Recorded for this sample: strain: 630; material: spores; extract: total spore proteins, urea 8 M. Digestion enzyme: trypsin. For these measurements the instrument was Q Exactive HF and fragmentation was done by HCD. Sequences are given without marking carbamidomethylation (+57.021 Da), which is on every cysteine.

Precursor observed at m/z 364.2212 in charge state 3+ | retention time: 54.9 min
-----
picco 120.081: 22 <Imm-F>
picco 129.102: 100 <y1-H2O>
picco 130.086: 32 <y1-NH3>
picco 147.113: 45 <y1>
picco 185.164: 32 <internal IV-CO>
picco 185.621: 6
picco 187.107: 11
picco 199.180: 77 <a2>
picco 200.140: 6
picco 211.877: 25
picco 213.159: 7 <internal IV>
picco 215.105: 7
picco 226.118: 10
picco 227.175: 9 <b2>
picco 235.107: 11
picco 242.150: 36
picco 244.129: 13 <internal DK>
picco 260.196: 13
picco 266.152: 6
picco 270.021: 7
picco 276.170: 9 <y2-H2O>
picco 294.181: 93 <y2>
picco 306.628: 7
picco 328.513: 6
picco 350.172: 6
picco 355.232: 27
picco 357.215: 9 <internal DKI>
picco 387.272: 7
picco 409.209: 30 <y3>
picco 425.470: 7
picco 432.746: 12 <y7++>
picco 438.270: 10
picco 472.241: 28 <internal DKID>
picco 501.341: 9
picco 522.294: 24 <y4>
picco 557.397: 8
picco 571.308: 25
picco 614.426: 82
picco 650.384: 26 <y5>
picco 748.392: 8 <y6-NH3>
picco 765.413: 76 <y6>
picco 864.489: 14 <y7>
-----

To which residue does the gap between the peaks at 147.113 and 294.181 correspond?
Peak-to-peak difference 147.068; matches phenylalanine (F), residue mass 147.068.

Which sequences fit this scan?
1) IIVDKIDFK 0.99

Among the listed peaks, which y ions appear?
y1, y2, y3, y4, y5, y6 and y7.